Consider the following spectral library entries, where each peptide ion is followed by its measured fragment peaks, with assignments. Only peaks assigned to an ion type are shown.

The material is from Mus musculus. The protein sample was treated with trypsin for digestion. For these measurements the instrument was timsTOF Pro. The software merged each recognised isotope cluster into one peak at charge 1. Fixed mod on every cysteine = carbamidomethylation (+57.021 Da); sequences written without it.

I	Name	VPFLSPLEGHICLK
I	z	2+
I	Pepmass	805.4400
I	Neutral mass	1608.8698
#	m/z (Th)	Abundance	assignment
1	197.127	1.1	b_2
2	245.127	1.7	int(PF)
3	260.195	1.5	y_2
4	344.195	12.8	b_3
5	358.212	7.3	int(PFL)
6	420.225	3.8	y_3
7	429.286	8.7	a_4
8	445.242	6.8	int(PFLS)
9	457.278	8.2	b_4
10	516.316	2.9	a_5
11	526.301	3.5	b_5-H2O
12	533.308	1.8	y_4
13	542.298	1.4	int(PFLSP)
14	544.311	15.2	b_5
15	633.843	1.3	y_11(2+)
16	647.347	2.0	int(PLEGHI)
17	670.370	2.5	y_5
18	727.396	5.7	y_6
19	856.429	5.5	y_7
20	883.484	1.9	b_8
21	1066.568	35.7	y_9
22	1077.574	3.7	b_10
23	1153.603	27.7	y_10
24	1266.681	3.2	y_11
25	1350.685	8.2	b_12
26	1395.757	3.0	y_12-H2O
27	1413.753	8.3	y_12
28	1493.792	3.8	y_13-NH3
29	1510.805	44.7	y_13
30	1609.871	100.0	precursor
//
Posterior probability: 99%

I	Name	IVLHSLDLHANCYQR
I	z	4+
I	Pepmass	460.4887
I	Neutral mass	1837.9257
#	m/z (Th)	Abundance	assignment
1	251.148	8.3	int(LH)
2	286.148	4.4	y_2-NH3
3	303.178	5.7	y_2
4	316.150	4.6	int(SLD)
5	338.181	6.2	int(LHS)
6	350.217	7.8	int(VLH)
7	437.247	3.3	int(VLHS)
8	453.209	21.3	int(HSLD)
9	466.197	3.8	y_7-NH3(2+)
10	466.239	11.6	y_3
11	479.257	5.2	int(LDLH)
12	609.245	6.5	y_4-NH3
13	626.270	12.7	y_4
14	645.308	4.8	y_10(2+)
15	687.349	1.8	b_12(2+)
16	723.285	5.9	y_5-NH3
17	740.313	52.9	y_5
18	760.433	2.1	b_7-H2O
19	778.443	5.6	b_7
20	794.322	7.2	y_6-NH3
21	811.349	100.0	y_6
22	813.890	1.6	y_13(2+)
23	931.383	4.5	y_7-NH3
24	948.409	50.5	y_7
25	1061.490	20.1	y_8
26	1176.519	15.8	y_9
27	1376.635	29.9	y_11
28	1495.682	11.2	y_12-H2O
29	1513.692	40.5	y_12
30	1725.840	4.4	y_14
//
Posterior probability: 99%